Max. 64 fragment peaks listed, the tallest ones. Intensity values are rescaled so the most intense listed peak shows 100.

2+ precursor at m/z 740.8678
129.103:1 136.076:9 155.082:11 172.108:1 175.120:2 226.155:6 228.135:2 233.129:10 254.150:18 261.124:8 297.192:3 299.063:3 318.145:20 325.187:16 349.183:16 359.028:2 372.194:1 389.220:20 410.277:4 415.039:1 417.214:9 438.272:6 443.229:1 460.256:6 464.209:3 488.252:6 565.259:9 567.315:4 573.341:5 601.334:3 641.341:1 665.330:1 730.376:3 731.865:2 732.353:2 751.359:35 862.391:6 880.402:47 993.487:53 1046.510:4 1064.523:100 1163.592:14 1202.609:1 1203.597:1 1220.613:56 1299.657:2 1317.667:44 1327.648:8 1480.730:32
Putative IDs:
1) YPGVALESVTDSSR [0.99]
Mods: none
Molecular formula: C63H101N17O24
Precursor error: +0.3 ppm
Bond coverage: 11 of 13
Neutral mass: 1479.721 Da
Order not fixed by the main ion series: S8-V9
Fragment assignments: {"immonium Y": 136.076, "internal PG": 155.082, "y1": 175.120, "internal GVA": 228.135, "a2": 233.129, "internal PGV": 254.150, "b2": 261.124, "b3": 318.145, "internal PGVA": 325.187, "y3": 349.183, "a4": 389.220, "b4": 417.214, "internal PGVAL": 438.272, "a5": 460.256, "y4": 464.209, "b5": 488.252, "y5": 565.259, "internal PGVALE": 567.315, "a6": 573.341, "b6": 601.334, "b7": 730.376, "precursor-H2O^2": 731.865, "precursor-NH3^2": 732.353, "y7": 751.359, "y8-H2O": 862.391, "y8": 880.402, "y9": 993.487, "y10-H2O": 1046.510, "y10": 1064.523, "y11": 1163.592, "y12-H2O": 1202.609, "y12-NH3": 1203.597, "y12": 1220.613, "y13-H2O": 1299.657, "y13": 1317.667, "precursor": 1480.730}

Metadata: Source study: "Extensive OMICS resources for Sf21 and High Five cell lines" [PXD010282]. Organisms in this study: Spodoptera frugiperda and Trichoplusia ni. Conditions of this sample: strain: High Five; material: cells; extract: tryptic peptides, high pH reversed-phase prefractionated; method: MaxQuant Andromeda peak list, HCD FTMS. The peptides come from proteins digested with trypsin. Fragments with a clear isotope pattern were recalculated as singly charged ions.